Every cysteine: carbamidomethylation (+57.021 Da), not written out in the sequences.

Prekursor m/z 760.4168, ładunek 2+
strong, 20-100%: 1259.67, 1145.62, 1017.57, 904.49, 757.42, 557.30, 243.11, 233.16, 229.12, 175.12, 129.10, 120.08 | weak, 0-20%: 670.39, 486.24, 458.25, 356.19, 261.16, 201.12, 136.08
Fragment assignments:
175.12 → y1 +R
557.30 → y5
670.39 → y6 +L
757.42 → y7 +S
904.49 → y8 +F
1017.57 → y9 +L
1145.62 → y11 +GA
1259.67 → y12 +N
261.16 → b2 +LF
486.24 → b5-NH3
233.16 → a2
201.12 → internal SL
243.11 → internal NGA
356.19 → internal NGAL
120.08 → imm. F
Interpretation: LFNGALFSLPLGDR (0.99)
PTMs: none; Formula: C71H110N18O19; Matched intensity: 88%; Bonds covered: 8 of 13; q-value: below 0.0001; Order not shown by the fragments: L1-F2, G4-A5, P10-D13

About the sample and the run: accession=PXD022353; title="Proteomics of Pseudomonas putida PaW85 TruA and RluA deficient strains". Species of origin: Pseudomonas putida KT2440. Sample details: strain: PaW85 (KT2440 isogenic); material: whole cells; genotype: wild type; medium: M9 glucose + casamino acids; time: mid-log phase. Proteolysis was carried out with trypsin. The mass spectrometer used for acquisition was LTQ Orbitrap XL.